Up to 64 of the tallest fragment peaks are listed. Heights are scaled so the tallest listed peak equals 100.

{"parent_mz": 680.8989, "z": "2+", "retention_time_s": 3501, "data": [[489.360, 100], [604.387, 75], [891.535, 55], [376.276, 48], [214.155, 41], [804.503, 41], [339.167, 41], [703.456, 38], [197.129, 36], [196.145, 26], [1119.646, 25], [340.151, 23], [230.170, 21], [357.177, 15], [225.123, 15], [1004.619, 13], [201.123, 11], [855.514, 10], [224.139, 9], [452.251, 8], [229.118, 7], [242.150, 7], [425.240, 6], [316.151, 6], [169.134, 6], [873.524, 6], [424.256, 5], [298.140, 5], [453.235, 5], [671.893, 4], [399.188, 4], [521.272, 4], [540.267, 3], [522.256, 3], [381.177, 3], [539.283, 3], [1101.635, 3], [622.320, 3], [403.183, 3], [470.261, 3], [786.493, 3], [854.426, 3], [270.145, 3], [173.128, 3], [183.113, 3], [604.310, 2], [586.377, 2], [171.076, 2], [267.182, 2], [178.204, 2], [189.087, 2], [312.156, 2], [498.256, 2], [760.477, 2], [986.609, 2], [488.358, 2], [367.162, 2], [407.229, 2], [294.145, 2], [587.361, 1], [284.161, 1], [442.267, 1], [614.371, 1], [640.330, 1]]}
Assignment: QIDLSTVDLK[TMT6plex]
Reliability: 99%
Mods: a TMT 6/10/11-plex tag on K10
Elemental formula: C57[13C]4H106N13[15N]O20
Precursor mass error: +1.5 ppm
Share of listed intensity explained: 83%
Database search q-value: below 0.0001
Protein match: Mesencephalic astrocyte-derived neurotrophic factor (Manf, Q9CXI5)
Protein's organism: Mus musculus
Labelled peaks:
int ST-H2O 171.076
int LS-CO 173.128
int LS-H2O 183.113
int ST 189.087
int LS 201.123
a2 214.155
b2-H2O 224.139
b2-NH3 225.123
int ID 229.118
whole tag 230.170
b2 242.150
int DLS-H2O 298.140
int DLS 316.151
b3-H2O 339.167
b3-NH3 340.151
b3 357.177
y1 376.276
int STVD 403.183
a4 442.267
b4-H2O 452.251
b4-NH3 453.235
b4 470.261
y2 489.360
b5-H2O 539.283
b5-NH3 540.267
y3-H2O 586.377
y3-NH3 587.361
y3 604.387
b6-H2O 640.330
prec-H2O++ 671.893
y4 703.456
y5-H2O 786.493
y5 804.503
b8-H2O 854.426
y6-H2O 873.524
y6 891.535
y7-H2O 986.609
y7 1004.619
y8-H2O 1101.635
y8 1119.646

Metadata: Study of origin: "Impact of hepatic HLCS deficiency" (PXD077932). Sampled organism(s): Mus musculus. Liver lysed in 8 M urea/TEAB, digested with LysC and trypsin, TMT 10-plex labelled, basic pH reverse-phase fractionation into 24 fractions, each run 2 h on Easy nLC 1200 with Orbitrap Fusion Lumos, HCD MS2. Sample conditions: run type: fraction series; material: liver; genotype: Hlcs floxed; time: 24 h fasted; tmt mix: eGFP-injected control and iCre-injected Hlcs liver knockout; fraction: 16. Proteolytic enzyme: trypsin. Instrument and fragmentation method: Orbitrap Fusion Lumos, HCD.